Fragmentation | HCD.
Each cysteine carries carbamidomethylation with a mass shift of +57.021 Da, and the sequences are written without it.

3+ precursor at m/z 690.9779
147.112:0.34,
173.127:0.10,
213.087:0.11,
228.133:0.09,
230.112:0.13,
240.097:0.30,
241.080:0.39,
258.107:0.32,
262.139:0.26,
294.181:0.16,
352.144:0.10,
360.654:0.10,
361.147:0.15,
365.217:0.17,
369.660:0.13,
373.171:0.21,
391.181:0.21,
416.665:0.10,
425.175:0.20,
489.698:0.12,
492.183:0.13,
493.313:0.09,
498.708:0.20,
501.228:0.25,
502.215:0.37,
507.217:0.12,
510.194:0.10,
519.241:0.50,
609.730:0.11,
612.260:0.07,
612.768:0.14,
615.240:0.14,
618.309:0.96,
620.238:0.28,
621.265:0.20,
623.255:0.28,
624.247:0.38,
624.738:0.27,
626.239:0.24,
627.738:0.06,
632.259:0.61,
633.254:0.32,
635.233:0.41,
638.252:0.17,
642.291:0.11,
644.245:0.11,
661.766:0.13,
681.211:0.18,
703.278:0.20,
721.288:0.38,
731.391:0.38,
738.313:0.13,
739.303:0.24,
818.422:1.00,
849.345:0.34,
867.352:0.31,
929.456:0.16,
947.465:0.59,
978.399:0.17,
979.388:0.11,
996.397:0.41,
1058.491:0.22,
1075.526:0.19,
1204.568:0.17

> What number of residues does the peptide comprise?
Length: 17 residues.

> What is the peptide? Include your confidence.
1. EENHQTQEQESLVQEDK	0.99

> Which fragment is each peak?
y1 at 147.112, int VQ at 228.133, int QT at 230.112, int QE-H2O at 240.097, b2-H2O at 241.080, int QE at 258.107, y2 at 262.139, b6-H2O++ at 361.147, y3-H2O at 373.171, y3 at 391.181, b7-H2O++ at 425.175, b8-H2O++ at 489.698, b4-H2O at 492.183, b8++ at 498.708, y4-H2O at 501.228, y4-NH3 at 502.215, b4 at 510.194, y4 at 519.241, y5 at 618.309, b5-H2O at 620.238, b5 at 638.252, b11-H2O++ at 661.766, b6-H2O at 721.288, y6 at 731.391, b6 at 739.303, y7 at 818.422, b7-H2O at 849.345, b7 at 867.352, y8-H2O at 929.456, y8 at 947.465, b8-H2O at 978.399, b8 at 996.397, y9-NH3 at 1058.491, y9 at 1075.526, y10 at 1204.568

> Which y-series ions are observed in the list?
y1, y2, y3, y4, y5, y6, y7, y8, y9 and y10.